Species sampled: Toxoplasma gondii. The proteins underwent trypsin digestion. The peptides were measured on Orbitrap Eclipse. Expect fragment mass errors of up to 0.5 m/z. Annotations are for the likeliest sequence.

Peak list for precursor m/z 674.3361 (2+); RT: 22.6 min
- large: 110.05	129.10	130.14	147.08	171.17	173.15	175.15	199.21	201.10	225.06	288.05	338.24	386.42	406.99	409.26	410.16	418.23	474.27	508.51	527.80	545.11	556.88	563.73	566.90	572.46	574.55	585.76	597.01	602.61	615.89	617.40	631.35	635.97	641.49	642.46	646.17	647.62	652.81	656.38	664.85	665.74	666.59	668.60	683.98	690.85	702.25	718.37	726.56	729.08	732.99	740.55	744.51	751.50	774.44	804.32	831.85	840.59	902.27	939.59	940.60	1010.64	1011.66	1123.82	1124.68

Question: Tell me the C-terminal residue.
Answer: R, arginine.

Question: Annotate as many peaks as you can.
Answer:
y1 +R	175.15
y4 +GSV	418.23
y8	840.59
y9 +V	939.59
y10 +A	1010.64
y11 +L	1123.82
b2 +SH	225.06
b3 +L	338.24
b4 +A	409.26
b5 +V	508.51
precursor-H2O 2+	665.74
Imm-H	110.05
y10 13C	1011.66
y11 13C	1124.68

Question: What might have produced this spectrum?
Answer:
- SHLAVGYSDGSVR	almost certain

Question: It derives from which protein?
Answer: WD domain, G-beta repeat-containing protein (TGME49_232380, A0A125YKQ0), residues 85 to 97.

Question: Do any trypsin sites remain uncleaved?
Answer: No, none.

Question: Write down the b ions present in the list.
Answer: b2, b3, b4 and b5.

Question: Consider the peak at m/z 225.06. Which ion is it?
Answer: At m/z 225.06 the ion is b2, which denotes the first 2 residues (SH), charge 1+.